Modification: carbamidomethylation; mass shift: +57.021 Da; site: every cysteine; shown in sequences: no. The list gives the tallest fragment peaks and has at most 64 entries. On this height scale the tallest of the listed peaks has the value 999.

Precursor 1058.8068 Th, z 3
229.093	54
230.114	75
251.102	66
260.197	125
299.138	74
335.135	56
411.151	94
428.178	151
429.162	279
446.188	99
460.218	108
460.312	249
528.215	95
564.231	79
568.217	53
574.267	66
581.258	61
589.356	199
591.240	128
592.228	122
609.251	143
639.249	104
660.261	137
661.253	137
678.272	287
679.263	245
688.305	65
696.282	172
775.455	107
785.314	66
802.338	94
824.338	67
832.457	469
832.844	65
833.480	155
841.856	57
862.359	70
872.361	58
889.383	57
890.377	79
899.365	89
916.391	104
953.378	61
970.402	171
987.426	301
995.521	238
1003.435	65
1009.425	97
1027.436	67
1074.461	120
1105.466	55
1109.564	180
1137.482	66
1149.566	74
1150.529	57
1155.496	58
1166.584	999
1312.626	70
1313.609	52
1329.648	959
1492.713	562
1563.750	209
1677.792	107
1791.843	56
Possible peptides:
1. QTTDYSPSFQNNNNAYYGNYGWESILK, probability 99%
Modified residues: none
Chemical formula: C142H196N36O48
Calculated mass: 3173.4003 Da
Precursor error: -0.5 ppm
Cleavages seen: 18 of 26
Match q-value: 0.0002
Protein: Outer membrane protein (PBR_0332, D8DXY3)
Residues: 490-516
Observed mass: 3173.399 Da
Annotation: y10 = 1166.584 | y11 = 1329.648 | y12 = 1492.713 | y7 = 832.457 | b6-H2O = 678.272 | b4-NH3 = 429.162 | y4 = 460.312 | b6-NH3 = 679.263 | y8 = 995.521 | y13 = 1563.750 | y5 = 589.356 | y9 = 1109.564 | b6 = 696.282 | b4-H2O = 428.178 | b5 = 609.251 | b5-H2O = 591.240 | y2 = 260.197 | b5-NH3 = 592.228 | internal PSFQ = 460.218 | y14 = 1677.792 | b4 = 446.188 | b9-H2O = 1009.425 | b2 = 230.114 | y10-NH3 = 1149.566 | b8-H2O = 862.359 | y11-NH3 = 1312.626 | b9 = 1027.436 | b10-H2O = 1137.482 | internal YS = 251.102 | internal PSFQNN = 688.305 | a5 = 581.258 | b10 = 1155.496 | internal YGN = 335.135 | y15 = 1791.843 | internal NN = 229.093

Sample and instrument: Origin (species): Segatella baroniae B14. The sample: strain: B14; material: cells; medium: M2-B. Digestion protease: trypsin. Mass spectrometer Q Exactive HF, fragmentation HCD.